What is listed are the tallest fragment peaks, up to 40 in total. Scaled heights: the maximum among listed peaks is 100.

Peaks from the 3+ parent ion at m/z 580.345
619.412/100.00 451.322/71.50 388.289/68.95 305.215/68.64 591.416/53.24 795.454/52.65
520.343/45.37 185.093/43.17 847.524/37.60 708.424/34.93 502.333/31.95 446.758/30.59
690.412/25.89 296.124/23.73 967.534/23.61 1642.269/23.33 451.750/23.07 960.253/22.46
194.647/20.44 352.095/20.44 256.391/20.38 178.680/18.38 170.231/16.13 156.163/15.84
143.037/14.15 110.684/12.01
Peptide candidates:
* K(tmtpro)SVIDPSEQK(tmtpro), probability 0.95
Backbone bonds with an ion: 6 of 9
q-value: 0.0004
Measured neutral mass: 1738.013 Da
Order taken from the database: K1-S2, I4-D5, E8-Q9
Peak assignments: 451.322: y1+ +K(tmtpro); 708.424: y3+ +EQ; 795.454: y4+ +S; 446.758: y5++ +P; 520.343: b2+ +K(tmtpro)S; 619.412: b3+ +V; 847.524: b5+ +ID; 690.412: y3-H2O+; 502.333: b2-H2O+; 591.416: a3+; 185.093: PS internal; 305.215: whole tag

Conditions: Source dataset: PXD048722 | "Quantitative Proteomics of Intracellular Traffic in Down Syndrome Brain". The sample under study is from Mus musculus. Sample details: strain: Ts65Dn x B6C3F1 offspring; material: cerebral cortex synaptic fraction; extract: Triton-insoluble synaptic fraction. Digestion: trypsin. What were the spectra measured on? Orbitrap Fusion.